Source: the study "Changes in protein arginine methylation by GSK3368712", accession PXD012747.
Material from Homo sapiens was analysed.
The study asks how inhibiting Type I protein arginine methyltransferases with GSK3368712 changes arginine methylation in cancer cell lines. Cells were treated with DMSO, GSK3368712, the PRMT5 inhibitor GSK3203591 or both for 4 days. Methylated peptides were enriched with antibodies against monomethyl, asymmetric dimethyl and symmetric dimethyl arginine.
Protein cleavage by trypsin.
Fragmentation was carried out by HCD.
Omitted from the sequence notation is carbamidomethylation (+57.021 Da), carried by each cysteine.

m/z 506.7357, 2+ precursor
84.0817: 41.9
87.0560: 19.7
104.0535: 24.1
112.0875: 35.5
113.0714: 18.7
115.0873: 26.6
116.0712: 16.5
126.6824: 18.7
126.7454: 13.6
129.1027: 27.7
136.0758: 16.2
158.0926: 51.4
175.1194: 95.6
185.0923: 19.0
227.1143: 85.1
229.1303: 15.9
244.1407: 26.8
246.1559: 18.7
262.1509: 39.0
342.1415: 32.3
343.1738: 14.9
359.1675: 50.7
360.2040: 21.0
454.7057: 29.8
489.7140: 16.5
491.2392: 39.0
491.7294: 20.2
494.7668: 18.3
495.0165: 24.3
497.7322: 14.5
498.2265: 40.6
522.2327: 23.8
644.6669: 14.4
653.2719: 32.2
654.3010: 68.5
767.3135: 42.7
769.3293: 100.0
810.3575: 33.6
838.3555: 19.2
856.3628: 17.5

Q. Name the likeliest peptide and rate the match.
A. SRDYMNAR
Confidence: very strong

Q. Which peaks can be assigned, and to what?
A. 175.1194 -> y(1) +R | 246.1559 -> y(2) +A | 491.2392 -> y(4) +MN | 654.3010 -> y(5) +Y | 769.3293 -> y(6) +D | 244.1407 -> b(2) +SR | 359.1675 -> b(3) +D | 522.2327 -> b(4) +Y | 653.2719 -> b(5) +M | 767.3135 -> b(6) +N | 838.3555 -> b(7) +A | 158.0926 -> y(1)-NH3 | 229.1303 -> y(2)-NH3 | 343.1738 -> y(3)-NH3 | 454.7057 -> y(7)-NH3++ | 227.1143 -> b(2)-NH3 | 342.1415 -> b(3)-NH3 | 810.3575 -> a(7) | 497.7322 -> precursor-H2O++ | 498.2265 -> precursor-NH3++ | 87.0560 -> immonium N | 104.0535 -> immonium M | 112.0875 -> immonium R-NH3 | 136.0758 -> immonium Y

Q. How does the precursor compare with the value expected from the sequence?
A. The expected m/z is 506.7351, making the error +1.2 ppm.

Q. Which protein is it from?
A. Cleavage stimulation factor subunit 3 (CSTF3, Q12996), residues 210 to 217.

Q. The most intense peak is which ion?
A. Ion y(6) is the peak at m/z 769.3293: the last 6 residues (DYMNAR), charge 1+.

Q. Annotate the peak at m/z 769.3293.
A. The signal at m/z 769.3293 corresponds to y(6), namely the last 6 residues (DYMNAR), charge 1+.